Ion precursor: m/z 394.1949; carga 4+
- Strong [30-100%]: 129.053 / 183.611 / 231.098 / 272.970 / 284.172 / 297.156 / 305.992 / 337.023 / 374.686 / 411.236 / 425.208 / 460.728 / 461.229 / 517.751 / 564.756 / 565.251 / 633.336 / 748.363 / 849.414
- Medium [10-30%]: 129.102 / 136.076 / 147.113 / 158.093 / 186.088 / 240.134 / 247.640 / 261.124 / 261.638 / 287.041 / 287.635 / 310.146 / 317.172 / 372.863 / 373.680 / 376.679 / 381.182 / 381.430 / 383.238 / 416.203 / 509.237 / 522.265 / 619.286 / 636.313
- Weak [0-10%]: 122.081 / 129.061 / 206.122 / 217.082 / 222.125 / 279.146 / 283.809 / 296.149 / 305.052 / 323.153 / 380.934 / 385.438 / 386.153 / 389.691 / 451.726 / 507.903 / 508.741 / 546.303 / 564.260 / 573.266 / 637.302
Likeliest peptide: EKGPQNATDSYVHK, probability 99%
Precursor error: -1.7 ppm; Share of listed intensity explained: 58%; Cleavages seen: 9 of 13; Organism: Homo sapiens; Precursor neutral mass: 1572.750 Da
Peak labels: 147.113 (y1 +K) | 284.172 (y2 +H) | 383.238 (y3 +V) | 546.303 (y4 +Y) | 633.336 (y5 +S) | 317.172 (y5++) | 748.363 (y6 +D) | 374.686 (y6++) | 849.414 (y7 +T) | 425.208 (y7++) | 283.809 (y7+++) | 460.728 (y8++ +A) | 517.751 (y9++ +N) | 129.102 (y1-H2O) | 183.611 (y3-NH3++) | 416.203 (y7-H2O++) | 451.726 (y8-H2O++) | 508.741 (y9-H2O++) | 509.237 (y9-NH3++) | 573.266 (y10-NH3++) | 240.134 (b2-H2O) | 297.156 (b3-H2O) | 522.265 (b5-H2O) | 261.638 (b5-H2O++) | 636.313 (b6-H2O) | 637.302 (b6-NH3) | 389.691 (parent-H2O++++) | 158.093 (internal NA-CO) | 186.088 (internal NA) | 217.082 (internal TD) | 411.236 (internal KGPQ) | 136.076 (Imm-Y) | 461.229 (y8++ M+1)

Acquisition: Sampled organism(s): Homo sapiens. The digesting enzyme was trypsin. The technique used to fragment the peptides was HCD.